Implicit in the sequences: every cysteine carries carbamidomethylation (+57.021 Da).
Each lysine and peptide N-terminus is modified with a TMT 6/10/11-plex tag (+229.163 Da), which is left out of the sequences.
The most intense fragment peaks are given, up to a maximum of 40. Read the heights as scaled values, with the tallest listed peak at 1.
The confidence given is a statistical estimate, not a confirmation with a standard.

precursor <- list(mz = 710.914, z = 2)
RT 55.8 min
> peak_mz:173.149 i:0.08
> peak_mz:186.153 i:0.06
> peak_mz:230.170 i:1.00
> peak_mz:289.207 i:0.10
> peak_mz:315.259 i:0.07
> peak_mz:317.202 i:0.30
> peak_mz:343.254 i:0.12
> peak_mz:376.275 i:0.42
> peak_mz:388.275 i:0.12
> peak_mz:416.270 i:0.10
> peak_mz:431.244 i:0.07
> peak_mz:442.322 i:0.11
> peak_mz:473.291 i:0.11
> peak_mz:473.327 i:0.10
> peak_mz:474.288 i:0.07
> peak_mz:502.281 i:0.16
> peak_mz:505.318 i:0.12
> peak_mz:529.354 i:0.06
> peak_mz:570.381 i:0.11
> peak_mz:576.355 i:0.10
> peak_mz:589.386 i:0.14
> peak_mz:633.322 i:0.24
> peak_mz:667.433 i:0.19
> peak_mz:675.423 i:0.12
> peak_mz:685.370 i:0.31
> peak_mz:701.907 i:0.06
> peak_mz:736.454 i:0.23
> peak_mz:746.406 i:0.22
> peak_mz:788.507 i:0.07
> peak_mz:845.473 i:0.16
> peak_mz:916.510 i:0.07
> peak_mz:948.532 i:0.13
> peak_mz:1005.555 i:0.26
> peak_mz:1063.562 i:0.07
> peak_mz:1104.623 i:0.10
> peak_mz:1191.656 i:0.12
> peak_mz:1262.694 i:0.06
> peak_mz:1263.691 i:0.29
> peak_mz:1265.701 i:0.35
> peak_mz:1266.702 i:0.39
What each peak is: 230.17 is intact tag | 289.21 is a1+ | 317.20 is b1+ | 376.28 is y1+ | 431.24 is b2+ | 474.29 is a3+ | 502.28 is b3+ | 505.32 is y2+ | 576.36 is y3+ | 633.32 is b4+ | 675.42 is y4+ | 701.91 is precursor-H2O++ | 746.41 is b5+ | 788.51 is y5+ | 845.47 is b6+ | 916.51 is b7+ | 1104.62 is y8+
Sequence: SNAMLVAEK [very high, 99%]
Elemental formula: C56[13C]8H111N13[15N]2O18S; Matched intensity: 49%; Bonds covered: 8 of 8; Observed mass: 1419.813 Da

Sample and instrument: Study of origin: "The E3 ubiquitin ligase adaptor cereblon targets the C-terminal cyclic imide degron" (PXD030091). The study's record names Homo sapiens and Bos taurus. The sample: strain: MM.1S; material: cells. Digestion protease: trypsin. Data were collected with HCD fragmentation on Orbitrap Fusion Lumos.